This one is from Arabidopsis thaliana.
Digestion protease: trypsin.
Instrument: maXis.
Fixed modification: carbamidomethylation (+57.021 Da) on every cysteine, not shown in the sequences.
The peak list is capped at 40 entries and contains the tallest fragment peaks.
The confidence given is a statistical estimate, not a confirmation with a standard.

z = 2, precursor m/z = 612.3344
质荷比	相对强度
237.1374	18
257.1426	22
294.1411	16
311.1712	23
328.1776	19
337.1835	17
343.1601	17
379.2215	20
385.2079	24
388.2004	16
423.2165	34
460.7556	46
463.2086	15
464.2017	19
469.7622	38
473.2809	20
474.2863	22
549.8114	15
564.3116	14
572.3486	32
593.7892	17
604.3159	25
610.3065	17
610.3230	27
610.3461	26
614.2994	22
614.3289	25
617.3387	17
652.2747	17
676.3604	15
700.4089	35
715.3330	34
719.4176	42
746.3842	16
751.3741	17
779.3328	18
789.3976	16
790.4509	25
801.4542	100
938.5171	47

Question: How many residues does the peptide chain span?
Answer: 11 residues in total.

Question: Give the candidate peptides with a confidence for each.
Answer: {"WVHTQVAVGAR": "confident"}

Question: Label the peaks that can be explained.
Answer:
423.2165,b3
460.7556,y9-18^2
469.7622,y9^2
473.2809,y5
572.3486,y6
700.4089,y7
751.3741,b6
801.4542,y8
938.5171,y9